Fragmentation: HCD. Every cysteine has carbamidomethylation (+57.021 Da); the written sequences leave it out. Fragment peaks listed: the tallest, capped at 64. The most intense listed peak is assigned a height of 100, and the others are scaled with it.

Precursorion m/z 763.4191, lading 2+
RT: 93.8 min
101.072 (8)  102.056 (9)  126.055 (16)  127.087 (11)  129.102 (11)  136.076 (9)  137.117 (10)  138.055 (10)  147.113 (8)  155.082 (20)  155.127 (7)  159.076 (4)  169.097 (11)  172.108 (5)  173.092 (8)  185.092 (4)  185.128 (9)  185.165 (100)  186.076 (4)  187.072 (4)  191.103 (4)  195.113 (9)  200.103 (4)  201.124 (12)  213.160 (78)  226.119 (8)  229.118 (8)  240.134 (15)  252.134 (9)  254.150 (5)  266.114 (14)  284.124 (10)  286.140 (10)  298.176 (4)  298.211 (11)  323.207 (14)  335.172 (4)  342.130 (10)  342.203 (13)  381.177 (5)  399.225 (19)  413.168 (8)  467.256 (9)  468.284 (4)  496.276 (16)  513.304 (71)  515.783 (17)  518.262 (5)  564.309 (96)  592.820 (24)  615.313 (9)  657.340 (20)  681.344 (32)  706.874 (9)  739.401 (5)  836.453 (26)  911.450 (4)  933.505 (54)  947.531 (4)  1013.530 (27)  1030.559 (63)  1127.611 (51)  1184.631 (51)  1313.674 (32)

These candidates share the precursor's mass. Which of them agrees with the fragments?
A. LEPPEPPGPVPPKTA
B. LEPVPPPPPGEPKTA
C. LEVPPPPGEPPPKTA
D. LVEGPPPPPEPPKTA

D, namely LVEGPPPPPEPPKTA. The counts of b and y ions that match are 4 for A, 2 for B, 8 for C and 20 for D.

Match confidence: secure, 99%
Matched peaks: y(2)+ 191.10, y(5)+ 513.30, y(7)+ 739.40, y(8)+ 836.45, y(9)+ 933.51, y(9)++ 467.26, y(10)+ 1030.56, y(10)++ 515.78, y(11)+ 1127.61, y(11)++ 564.31, y(12)+ 1184.63, y(12)++ 592.82, y(13)+ 1313.67, y(13)++ 657.34, y(14)++ 706.87, b(2)+ 213.16, b(3)+ 342.20, b(4)+ 399.23, b(5)+ 496.28, b(10)+ 1013.53, y(2)-H2O+ 173.09, a(2)+ 185.17, a(5)+ 468.28, int. GP-CO 127.09, int. GP 155.08, int. EG-CO 159.08, int. EG 187.07, int. PP 195.11, int. VE-CO 201.12, int. VE 229.12, int. GPP 252.13, int. EGP-H2O 266.11, int. EGP 284.12, int. VEG 286.14, int. PPK 323.21, int. EGPP 381.18, int. PPPPE 518.26, int. PPPPPE 615.31, immonium E 102.06